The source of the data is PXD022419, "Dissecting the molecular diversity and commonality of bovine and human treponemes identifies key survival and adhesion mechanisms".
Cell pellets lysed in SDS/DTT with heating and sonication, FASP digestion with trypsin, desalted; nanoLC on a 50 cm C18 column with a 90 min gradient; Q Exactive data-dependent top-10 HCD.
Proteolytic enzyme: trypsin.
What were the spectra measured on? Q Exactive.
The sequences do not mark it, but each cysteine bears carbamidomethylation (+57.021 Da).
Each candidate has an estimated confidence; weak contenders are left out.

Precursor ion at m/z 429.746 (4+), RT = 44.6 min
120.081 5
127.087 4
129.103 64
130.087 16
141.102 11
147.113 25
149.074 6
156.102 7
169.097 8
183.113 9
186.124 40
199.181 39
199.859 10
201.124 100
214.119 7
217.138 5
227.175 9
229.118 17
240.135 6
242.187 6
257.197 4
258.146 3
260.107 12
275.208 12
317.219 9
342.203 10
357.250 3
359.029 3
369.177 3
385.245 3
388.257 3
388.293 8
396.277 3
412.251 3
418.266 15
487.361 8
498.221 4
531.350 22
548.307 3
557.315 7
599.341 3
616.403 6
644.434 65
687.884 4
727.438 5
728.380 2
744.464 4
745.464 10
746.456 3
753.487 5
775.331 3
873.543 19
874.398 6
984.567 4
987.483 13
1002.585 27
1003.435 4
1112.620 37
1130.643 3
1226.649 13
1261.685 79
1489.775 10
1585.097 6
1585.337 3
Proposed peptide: LLDIMQEKEEVLKK (prob. 99%)
PTMs: none
Share of listed intensity explained: 40%
Bonds covered: 11 of 13
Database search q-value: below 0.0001
Marked peaks: [(1261.69, "y10"), (129.10, "y1-H2O"), (199.18, "a2"), (1002.59, "y8"), (147.11, "y1"), (873.54, "y7"), (130.09, "y1-NH3"), (275.21, "y2"), (342.20, "b3"), (227.18, "b2"), (388.29, "y3"), (487.36, "y4"), (557.32, "y9-NH3^2"), (616.40, "y5"), (727.44, "y6-H2O"), (984.57, "y8-H2O"), (687.88, "y11^2"), (257.20, "y2-H2O"), (1130.64, "y9")]
Further peaks fit a co-eluting peptide: LGSLVAIGK, 2+, precursor 429.28. Ions: b3 258.15, y3 317.22, y4 388.26, y8 744.46